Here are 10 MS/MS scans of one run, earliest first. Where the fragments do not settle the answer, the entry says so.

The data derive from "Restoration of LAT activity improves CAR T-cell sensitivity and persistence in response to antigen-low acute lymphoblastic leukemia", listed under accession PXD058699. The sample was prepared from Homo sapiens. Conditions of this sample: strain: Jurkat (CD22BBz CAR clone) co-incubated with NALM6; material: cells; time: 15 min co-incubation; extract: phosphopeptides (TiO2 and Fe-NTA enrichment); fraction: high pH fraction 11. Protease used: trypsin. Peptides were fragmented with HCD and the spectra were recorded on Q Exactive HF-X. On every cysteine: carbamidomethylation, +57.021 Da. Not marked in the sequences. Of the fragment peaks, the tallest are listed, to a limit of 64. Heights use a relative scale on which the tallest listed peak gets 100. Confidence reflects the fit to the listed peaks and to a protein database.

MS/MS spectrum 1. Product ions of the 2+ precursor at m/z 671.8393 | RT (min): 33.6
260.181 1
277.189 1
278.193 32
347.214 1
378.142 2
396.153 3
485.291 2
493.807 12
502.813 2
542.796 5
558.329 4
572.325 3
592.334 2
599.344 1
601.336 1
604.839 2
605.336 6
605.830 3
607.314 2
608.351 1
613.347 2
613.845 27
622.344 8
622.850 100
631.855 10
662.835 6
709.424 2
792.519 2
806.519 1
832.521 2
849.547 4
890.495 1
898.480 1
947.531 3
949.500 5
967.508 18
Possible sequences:
1) EEHGGLIR[+6.0201]S[+79.9663]PR[+6.0201], probability 99%
Peak labels: y2-H2O = 260.18 | y2 = 278.19 | y3-H3PO4 = 347.21 | b3-H2O = 378.14 | b3 = 396.15 | y9-H3PO4²⁺ = 493.81 | y9²⁺ = 542.80 | y10-H3PO4²⁺ = 558.33 | y4 = 607.31 | precursor-H3PO4²⁺ = 622.85 | precursor-H2O²⁺ = 662.84 | y7-H3PO4 = 792.52 | y8-H3PO4 = 849.55 | y7 = 890.50 | b8 = 898.48 | y8 = 947.53 | b9-H3PO4 = 967.51

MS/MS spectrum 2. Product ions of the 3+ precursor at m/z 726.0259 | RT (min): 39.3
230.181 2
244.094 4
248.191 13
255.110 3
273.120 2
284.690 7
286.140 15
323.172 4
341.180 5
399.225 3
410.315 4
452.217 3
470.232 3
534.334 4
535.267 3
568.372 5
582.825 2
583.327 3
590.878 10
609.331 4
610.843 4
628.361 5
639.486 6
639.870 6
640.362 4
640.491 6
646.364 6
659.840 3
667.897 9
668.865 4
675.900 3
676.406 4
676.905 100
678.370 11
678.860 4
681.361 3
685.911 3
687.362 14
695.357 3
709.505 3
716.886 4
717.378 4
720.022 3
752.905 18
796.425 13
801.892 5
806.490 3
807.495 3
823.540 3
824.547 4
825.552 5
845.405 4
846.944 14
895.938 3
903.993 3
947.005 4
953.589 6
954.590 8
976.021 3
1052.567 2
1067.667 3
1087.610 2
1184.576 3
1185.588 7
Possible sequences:
1) QGSITSPQANEQSVT[+79.9663]PQR[+6.0201]R[+6.0201], probability 65%
2) QGSITSPQANEQS[+79.9663]VTPQR[+6.0201]R[+6.0201], probability 25%
Localization is not certain.
Peak labels (best match): b3-H2O = 255.11 | b3 = 273.12 | y4²⁺ = 284.69 | b5-NH3 = 470.23 | y4 = 568.37 | precursor-H2O³⁺ = 720.02 | y13-H3PO4²⁺ = 752.91 | y14-H3PO4²⁺ = 796.43 | y13²⁺ = 801.89 | y14²⁺ = 845.41 | y15-H3PO4²⁺ = 846.94 | y15²⁺ = 895.94 | y17-H3PO4²⁺ = 947.01

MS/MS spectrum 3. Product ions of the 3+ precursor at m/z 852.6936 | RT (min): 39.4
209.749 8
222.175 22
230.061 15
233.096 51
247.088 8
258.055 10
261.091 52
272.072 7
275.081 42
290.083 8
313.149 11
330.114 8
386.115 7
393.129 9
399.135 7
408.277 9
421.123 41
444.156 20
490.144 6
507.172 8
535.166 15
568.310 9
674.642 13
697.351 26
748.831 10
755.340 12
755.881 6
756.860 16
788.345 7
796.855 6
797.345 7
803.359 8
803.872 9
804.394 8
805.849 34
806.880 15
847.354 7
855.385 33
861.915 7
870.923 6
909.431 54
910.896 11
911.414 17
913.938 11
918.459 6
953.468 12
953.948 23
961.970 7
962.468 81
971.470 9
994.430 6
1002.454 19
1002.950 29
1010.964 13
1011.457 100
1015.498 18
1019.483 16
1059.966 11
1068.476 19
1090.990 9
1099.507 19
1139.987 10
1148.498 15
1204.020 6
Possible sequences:
1) MECNPSQVNGSR[+6.0201]NS[+79.9663]PDECSVAK[+4.0251], probability 80%
2) MECNPSQVNGS[+79.9663]R[+6.0201]NSPDECSVAK[+4.0251], probability 15%
Localization is not certain.
Peak labels (best match): y2 = 222.18 | a2 = 233.10 | internal CN-CO = 247.09 | b2 = 261.09 | internal EC-H2O = 272.07 | internal CN = 275.08 | internal EC = 290.08 | internal PSQ = 313.15 | a3 = 393.13 | y4 = 408.28 | b3 = 421.12 | a4 = 507.17 | b4 = 535.17 | y5 = 568.31 | y6 = 697.35 | y13²⁺ = 748.83 | y14-H3PO4²⁺ = 756.86 | y14²⁺ = 805.85 | y15²⁺ = 855.39 | y8 = 909.43 | y16-NH3²⁺ = 910.90 | y17-H3PO4²⁺ = 913.94 | y18-H3PO4²⁺ = 962.47 | y18-H2O²⁺ = 1002.45 | y18-NH3²⁺ = 1002.95 | y18²⁺ = 1011.46 | y19-H3PO4²⁺ = 1019.48 | y19-NH3²⁺ = 1059.97 | y19²⁺ = 1068.48 | y20-H3PO4²⁺ = 1099.51 | y20-NH3²⁺ = 1139.99 | y20²⁺ = 1148.50 | y21-H2O²⁺ = 1204.02

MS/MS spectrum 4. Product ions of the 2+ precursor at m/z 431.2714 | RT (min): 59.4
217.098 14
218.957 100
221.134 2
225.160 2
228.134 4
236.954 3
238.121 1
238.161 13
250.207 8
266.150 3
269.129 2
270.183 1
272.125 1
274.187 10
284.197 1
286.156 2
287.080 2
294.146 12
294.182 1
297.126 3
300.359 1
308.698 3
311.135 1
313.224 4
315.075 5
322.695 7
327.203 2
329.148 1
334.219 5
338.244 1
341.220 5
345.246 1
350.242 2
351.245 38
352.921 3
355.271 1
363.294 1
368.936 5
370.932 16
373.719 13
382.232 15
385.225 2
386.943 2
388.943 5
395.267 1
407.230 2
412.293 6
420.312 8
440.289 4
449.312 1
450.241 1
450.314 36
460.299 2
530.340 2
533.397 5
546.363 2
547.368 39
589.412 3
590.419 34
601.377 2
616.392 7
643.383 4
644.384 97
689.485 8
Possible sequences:
1) GDVGLGLVK[+4.0251], probability 85%
Peak labels: y2 = 250.21 | b3 = 272.13 | b4-H2O = 311.14 | b4 = 329.15 | y7²⁺ = 345.25 | y3 = 363.29 | y4 = 420.31 | y5 = 533.40 | y6 = 590.42 | y7 = 689.49

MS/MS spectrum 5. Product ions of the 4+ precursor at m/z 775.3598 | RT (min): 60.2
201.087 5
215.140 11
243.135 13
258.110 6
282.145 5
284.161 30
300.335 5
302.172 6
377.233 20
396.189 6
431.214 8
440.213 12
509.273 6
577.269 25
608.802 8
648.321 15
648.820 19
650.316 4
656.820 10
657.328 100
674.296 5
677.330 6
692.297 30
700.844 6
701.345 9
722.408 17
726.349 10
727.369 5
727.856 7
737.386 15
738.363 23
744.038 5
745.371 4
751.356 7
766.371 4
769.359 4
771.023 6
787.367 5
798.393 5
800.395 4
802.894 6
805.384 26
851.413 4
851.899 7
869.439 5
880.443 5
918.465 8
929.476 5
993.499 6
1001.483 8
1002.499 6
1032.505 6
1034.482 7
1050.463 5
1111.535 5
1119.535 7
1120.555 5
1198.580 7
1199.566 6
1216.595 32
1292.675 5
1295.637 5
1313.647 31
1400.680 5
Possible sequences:
1) STLESEK[+4.0251]PGS[+79.9663]PEAAETSPPSNIIDHCEK[+4.0251], probability 98%
Peak labels: internal EA = 201.09 | internal TL = 215.14 | internal LE = 243.14 | internal SPP = 282.15 | b3-H2O = 284.16 | b3 = 302.17 | internal PPSN = 396.19 | b4 = 431.21 | y3 = 440.21 | internal PPSNI = 509.27 | y4 = 577.27 | y10²⁺ = 608.80 | y11-H2O²⁺ = 648.32 | y11-NH3²⁺ = 648.82 | y11²⁺ = 657.33 | y5 = 692.30 | y12²⁺ = 700.84 | y12²⁺ 13C = 701.35 | y6-H2O = 787.37 | y6 = 805.38 | y15²⁺ = 851.41 | y7 = 918.47 | b10-H3PO4 = 1002.50 | y8 = 1032.51 | y19-H3PO4²⁺ = 1034.48 | y9 = 1119.54 | y10-H2O = 1198.58 | y10-NH3 = 1199.57 | y10 = 1216.60 | y11-H2O = 1295.64 | y11 = 1313.65 | y12 = 1400.68

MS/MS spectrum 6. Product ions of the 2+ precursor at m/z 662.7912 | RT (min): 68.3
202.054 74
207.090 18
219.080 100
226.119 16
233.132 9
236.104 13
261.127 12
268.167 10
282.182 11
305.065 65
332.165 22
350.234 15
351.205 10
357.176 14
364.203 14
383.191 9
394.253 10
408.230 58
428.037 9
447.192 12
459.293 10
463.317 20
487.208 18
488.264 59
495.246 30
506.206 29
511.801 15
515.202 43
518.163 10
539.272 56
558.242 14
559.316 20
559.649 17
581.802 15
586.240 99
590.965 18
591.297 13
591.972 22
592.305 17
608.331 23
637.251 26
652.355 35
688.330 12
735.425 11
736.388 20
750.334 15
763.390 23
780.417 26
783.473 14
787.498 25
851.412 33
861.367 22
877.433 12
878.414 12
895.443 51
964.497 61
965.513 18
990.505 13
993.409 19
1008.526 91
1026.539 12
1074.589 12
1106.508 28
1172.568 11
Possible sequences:
1) AM[+15.9949]LDQLMGT[+79.9663]SR[+6.0201], probability 55%
2) AM[+15.9949]LDQLMGTS[+79.9663]R[+6.0201], probability 45%
Localization is not certain.
Peak labels (best match): b2 = 219.08 | y2 = 268.17 | b3 = 332.17 | y3-H3PO4 = 351.21 | internal LDQ = 357.18 | b4-CH4SO = 383.19 | y4-H3PO4 = 408.23 | b4 = 447.19 | y4 = 506.21 | y5-H3PO4 = 539.27 | y5 = 637.25 | y6-H3PO4 = 652.36 | b6 = 688.33 | y6 = 750.33 | y7-H3PO4 = 780.42 | y7-NH3 = 861.37 | y8-H3PO4 = 895.44 | y8 = 993.41 | y9-H3PO4 = 1008.53 | y9 = 1106.51

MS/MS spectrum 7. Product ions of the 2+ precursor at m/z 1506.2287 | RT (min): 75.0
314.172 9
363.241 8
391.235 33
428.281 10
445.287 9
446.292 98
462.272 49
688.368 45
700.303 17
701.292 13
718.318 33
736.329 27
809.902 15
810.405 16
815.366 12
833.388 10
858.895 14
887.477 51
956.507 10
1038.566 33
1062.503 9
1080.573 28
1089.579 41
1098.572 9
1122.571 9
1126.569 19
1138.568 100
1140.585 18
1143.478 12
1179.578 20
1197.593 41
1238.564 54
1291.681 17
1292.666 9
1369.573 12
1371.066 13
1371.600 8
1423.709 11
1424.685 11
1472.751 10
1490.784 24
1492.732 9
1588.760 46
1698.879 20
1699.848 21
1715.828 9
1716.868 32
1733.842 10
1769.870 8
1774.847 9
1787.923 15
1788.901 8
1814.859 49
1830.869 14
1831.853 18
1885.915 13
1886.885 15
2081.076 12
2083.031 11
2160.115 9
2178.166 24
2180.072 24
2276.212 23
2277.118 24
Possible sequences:
1) YGGSVGSQPPPVAPEPGPVPSS[+79.9663]PSQEPPTK[+4.0251], probability 85%
Peak labels: internal PPPV = 391.24 | y4-H2O = 428.28 | y4 = 446.29 | internal PPPVA = 462.27 | b8-H2O = 718.32 | b8 = 736.33 | y16-H3PO4²⁺ = 810.41 | b9-H2O = 815.37 | b9 = 833.39 | y8 = 887.48 | y9-H3PO4 = 956.51 | y22-H3PO4²⁺ = 1089.58 | b12 = 1126.57 | y22²⁺ = 1138.57 | y11-H3PO4 = 1140.59 | b13-H2O = 1179.58 | b13 = 1197.59 | y11 = 1238.56 | b15 = 1423.71 | y29²⁺ = 1424.69 | y15-H3PO4 = 1490.78 | y15 = 1588.76 | y17-H3PO4 = 1716.87 | y18-H3PO4 = 1787.92 | y17 = 1814.86 | y18 = 1885.92 | y21-H3PO4 = 2081.08 | y22-H3PO4 = 2178.17

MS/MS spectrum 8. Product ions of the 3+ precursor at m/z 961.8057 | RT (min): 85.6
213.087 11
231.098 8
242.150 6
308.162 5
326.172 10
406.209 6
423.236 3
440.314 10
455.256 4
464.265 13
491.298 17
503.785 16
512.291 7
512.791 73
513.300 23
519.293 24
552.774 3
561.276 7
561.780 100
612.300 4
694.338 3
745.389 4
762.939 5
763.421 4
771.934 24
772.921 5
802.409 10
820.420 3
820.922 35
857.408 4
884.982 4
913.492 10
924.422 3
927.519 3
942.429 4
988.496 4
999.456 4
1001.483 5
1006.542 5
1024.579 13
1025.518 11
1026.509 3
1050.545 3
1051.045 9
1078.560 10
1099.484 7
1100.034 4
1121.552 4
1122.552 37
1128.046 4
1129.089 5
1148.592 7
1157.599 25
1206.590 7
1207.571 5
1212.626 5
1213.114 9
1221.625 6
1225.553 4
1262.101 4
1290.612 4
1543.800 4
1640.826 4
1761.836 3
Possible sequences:
1) ETIQGTGSWGPEPPGPGIPPAYSS[+79.9663]PR[+6.0201]R[+6.0201], probability 80%
2) ETIQGTGSWGPEPPGPGIPPAYS[+79.9663]SPR[+6.0201]R[+6.0201], probability 15%
Localization is not certain.
Peak labels (best match): b2-H2O = 213.09 | b2 = 231.10 | internal IQ = 242.15 | b3-H2O = 326.17 | internal PPGPG = 406.21 | y3 = 440.31 | y8-H3PO4²⁺ = 464.27 | y9-H3PO4²⁺ = 512.79 | internal PPGPGI = 519.29 | y9-H2O²⁺ = 552.77 | y9²⁺ = 561.78 | b6-H2O = 612.30 | y5 = 694.34 | y15-H3PO4²⁺ = 771.93 | y15²⁺ = 820.92 | y6 = 857.41 | y17-H3PO4²⁺ = 884.98 | y18-H3PO4²⁺ = 913.49 | y8-H3PO4 = 927.52 | b9-H2O = 942.43 | b10-H2O = 999.46 | y19-H3PO4²⁺ = 1006.54 | y9-H3PO4 = 1024.58 | y21-H3PO4²⁺ = 1078.56 | y9 = 1122.55 | y22-H3PO4²⁺ = 1129.09 | y23-H3PO4²⁺ = 1157.60 | y23²⁺ = 1206.59 | y24-H3PO4²⁺ = 1221.63 | b12-H2O = 1225.55 | y24-NH3²⁺ = 1262.10 | y15 = 1640.83 | b18 = 1761.84

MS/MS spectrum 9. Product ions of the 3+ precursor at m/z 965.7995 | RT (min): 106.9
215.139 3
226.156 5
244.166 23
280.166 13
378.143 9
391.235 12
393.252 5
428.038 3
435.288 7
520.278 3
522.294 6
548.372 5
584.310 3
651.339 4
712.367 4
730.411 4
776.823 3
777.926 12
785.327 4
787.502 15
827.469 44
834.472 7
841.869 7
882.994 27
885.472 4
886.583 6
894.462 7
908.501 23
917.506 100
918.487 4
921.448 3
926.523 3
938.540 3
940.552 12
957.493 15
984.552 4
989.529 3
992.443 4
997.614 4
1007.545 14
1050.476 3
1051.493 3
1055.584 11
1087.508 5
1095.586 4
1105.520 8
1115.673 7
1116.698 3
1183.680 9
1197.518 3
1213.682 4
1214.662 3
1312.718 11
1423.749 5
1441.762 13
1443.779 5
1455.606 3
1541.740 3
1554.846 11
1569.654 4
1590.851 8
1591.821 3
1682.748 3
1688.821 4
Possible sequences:
1) ITNDAR[+6.0201]EDEM[+15.9949]EENLTQVGS[+79.9663]ILGNLK[+4.0251], probability 90%
Peak labels: b2 = 215.14 | y4 = 435.29 | y5 = 548.37 | y13-NH3²⁺ = 712.37 | b13-NH3²⁺ = 776.82 | b13²⁺ = 785.33 | y8-H3PO4 = 787.50 | b14²⁺ = 841.87 | y8 = 885.47 | y9-H3PO4 = 886.58 | b8 = 921.45 | y9 = 984.55 | b9 = 1050.48 | y10-NH3 = 1095.59 | y11-H3PO4 = 1115.67 | b10 = 1197.52 | y13-NH3 = 1423.75 | b12 = 1455.61 | b13 = 1569.65 | b14 = 1682.75

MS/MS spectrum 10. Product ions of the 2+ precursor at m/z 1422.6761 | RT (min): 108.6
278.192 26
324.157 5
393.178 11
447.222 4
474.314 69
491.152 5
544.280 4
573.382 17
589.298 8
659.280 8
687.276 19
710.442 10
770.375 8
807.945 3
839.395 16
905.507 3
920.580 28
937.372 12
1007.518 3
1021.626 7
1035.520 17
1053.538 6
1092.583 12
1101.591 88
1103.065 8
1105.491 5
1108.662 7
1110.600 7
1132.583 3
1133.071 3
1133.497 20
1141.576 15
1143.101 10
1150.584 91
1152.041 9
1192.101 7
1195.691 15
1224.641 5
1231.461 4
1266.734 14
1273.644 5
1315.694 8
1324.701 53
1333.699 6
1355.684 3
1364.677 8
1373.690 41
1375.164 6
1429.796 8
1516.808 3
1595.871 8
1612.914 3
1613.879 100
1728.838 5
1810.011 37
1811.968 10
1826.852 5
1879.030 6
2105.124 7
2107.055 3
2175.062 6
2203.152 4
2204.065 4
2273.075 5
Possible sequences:
1) ISYT[+79.9663]PPES[+79.9663]PVPSYASSTPLHVPVPR[+6.0201], probability 95%
Peak labels: y2 = 278.19 | internal PPE = 324.16 | b4-H3PO4 = 447.22 | y4 = 474.31 | internal PPES[+79.9663] = 491.15 | b5-H3PO4 = 544.28 | y5 = 573.38 | internal PPES[+79.9663]PV = 687.28 | y6 = 710.44 | b7-H3PO4 = 770.38 | y17²⁺ = 905.51 | y8 = 920.58 | b8-H3PO4 = 937.37 | y9 = 1021.63 | y19²⁺ = 1053.54 | y21-H3PO4²⁺ = 1101.59 | y10 = 1108.66 | b10-H3PO4 = 1133.50 | y21-H2O²⁺ = 1141.58 | y21²⁺ = 1150.58 | y22-H3PO4²⁺ = 1192.10 | y11 = 1195.69 | b10 = 1231.46 | y12 = 1266.73 | y23-H3PO4²⁺ = 1273.64 | precursor-H3PO4²⁺ = 1373.69 | y13 = 1429.80 | y14 = 1516.81 | y15-H2O = 1595.87 | y15 = 1613.88 | y17 = 1810.01 | y18-H3PO4 = 1879.03 | y20-H3PO4 = 2105.12 | b21-H3PO4 = 2273.08